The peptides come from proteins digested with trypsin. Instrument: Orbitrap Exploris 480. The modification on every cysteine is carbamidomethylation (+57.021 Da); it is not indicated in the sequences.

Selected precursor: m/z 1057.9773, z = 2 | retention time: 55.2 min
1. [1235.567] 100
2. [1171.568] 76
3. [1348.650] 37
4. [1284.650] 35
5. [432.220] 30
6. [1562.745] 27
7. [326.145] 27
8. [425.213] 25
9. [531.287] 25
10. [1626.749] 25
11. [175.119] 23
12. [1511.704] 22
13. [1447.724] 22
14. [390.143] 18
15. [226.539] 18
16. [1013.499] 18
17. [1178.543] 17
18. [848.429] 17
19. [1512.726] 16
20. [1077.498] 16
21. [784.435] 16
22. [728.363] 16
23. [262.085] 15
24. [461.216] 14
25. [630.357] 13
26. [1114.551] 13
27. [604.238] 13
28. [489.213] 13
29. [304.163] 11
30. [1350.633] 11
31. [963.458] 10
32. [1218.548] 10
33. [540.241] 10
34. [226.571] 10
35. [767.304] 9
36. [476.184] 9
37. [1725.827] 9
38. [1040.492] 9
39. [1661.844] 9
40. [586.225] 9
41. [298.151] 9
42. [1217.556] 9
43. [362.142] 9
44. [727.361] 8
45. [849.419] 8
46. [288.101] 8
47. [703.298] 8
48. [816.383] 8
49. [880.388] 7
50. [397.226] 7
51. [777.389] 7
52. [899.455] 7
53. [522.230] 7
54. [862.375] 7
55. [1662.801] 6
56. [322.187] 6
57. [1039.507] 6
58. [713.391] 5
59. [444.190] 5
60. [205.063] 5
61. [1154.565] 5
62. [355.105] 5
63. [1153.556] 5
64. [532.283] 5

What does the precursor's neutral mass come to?
Evaluating 2 × (m/z − 1.00728) gives 2113.940 Da.

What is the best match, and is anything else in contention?
GAGGM(+15.99)VDYLGTNDAM(+15.99)VVQER
How sure: 99%

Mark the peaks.
y1 = 175.119 | internal GM(+15.99) = 205.063 | internal GGM(+15.99) = 262.085 | y2 = 304.163 | b5-CH4SO = 326.145 | b5 = 390.143 | b6-CH4SO = 425.213 | y3 = 432.220 | a6 = 461.216 | b6 = 489.213 | y4 = 531.287 | b7-CH4SO = 540.241 | b7-H2O = 586.225 | b7 = 604.238 | y5 = 630.357 | y6-CH4SO = 713.391 | b8 = 767.304 | y6 = 777.389 | y7-CH4SO = 784.435 | b9-CH4SO = 816.383 | y7 = 848.429 | b9-H2O = 862.375 | b9 = 880.388 | y8-CH4SO = 899.455 | y8 = 963.458 | y9-CH4SO = 1013.499 | y9 = 1077.498 | y10-CH4SO = 1114.551 | y11-CH4SO = 1171.568 | y10 = 1178.543 | y11-H2O = 1217.556 | y11-NH3 = 1218.548 | y11 = 1235.567 | y12-CH4SO = 1284.650 | y12 = 1348.650 | y13-CH4SO = 1447.724 | y13 = 1511.704 | y14-CH4SO = 1562.745 | y14 = 1626.749 | y15 = 1725.827

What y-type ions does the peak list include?
y1, y2, y3, y4, y5, y6, y7, y8, y9, y10, y11, y12, y13, y14 and y15.

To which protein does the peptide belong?
Probable butyrate kinase (buk, H9UAE4), residues 242 to 261.